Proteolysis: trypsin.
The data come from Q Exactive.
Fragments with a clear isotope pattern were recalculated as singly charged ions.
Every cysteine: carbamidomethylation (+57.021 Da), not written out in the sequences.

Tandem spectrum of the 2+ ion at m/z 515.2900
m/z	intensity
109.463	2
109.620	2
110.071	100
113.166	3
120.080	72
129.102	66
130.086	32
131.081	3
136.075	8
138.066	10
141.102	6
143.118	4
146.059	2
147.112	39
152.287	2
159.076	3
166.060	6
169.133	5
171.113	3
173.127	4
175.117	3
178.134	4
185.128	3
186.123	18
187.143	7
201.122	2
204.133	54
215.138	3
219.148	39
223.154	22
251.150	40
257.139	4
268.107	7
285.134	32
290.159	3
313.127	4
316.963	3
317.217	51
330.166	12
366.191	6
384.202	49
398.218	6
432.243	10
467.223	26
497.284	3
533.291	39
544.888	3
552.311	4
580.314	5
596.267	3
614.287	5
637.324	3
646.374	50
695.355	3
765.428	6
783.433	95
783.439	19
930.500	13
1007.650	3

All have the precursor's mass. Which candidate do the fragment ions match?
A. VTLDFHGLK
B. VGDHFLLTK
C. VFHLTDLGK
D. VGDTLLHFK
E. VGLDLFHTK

C; VFHLTDLGK. Matched b and y ions: 4 for A, 2 for B, 10 for C, 2 for D and 2 for E.

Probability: 99%
Assignments:
110.071	immonium H
120.080	immonium F
129.102	y1-H2O
130.086	y1-NH3
143.118	LG-CO internal
147.112	y1
171.113	LG internal
186.123	y2-H2O
187.143	LT-CO internal
204.133	y2
215.138	LT internal
219.148	a2
223.154	HL-CO internal
251.150	HL internal
257.139	FH-CO internal
285.134	FH internal
317.217	y3
330.166	LTD internal
366.191	b3-H2O
384.202	b3
398.218	FHL internal
432.243	y4
467.223	HLTD internal
497.284	b4
533.291	y5
646.374	y6
695.355	b6-H2O
765.428	y7-H2O
783.433	y7
930.500	y8